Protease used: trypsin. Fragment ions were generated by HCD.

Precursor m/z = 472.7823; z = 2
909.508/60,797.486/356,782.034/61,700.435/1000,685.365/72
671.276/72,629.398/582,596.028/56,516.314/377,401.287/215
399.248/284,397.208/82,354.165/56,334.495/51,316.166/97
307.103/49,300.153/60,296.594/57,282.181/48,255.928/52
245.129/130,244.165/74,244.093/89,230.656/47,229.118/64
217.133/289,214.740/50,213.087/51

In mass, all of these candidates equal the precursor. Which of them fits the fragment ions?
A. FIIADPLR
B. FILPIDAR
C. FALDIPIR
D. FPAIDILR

Pick D, FPAIDILR. Matched fragment ions of the b and y series: 2 for A, 2 for B, 2 for C and 8 for D.

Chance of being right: 99%
Explained peaks:
217.133: a2+
229.118: int(ID)
245.129: b2+
282.181: int(PAI)
300.153: int(AID)
316.166: b3+
397.208: int(PAID)
399.248: y7++
401.287: y3+
516.314: y4+
629.398: y5+
700.435: y6+
797.486: y7+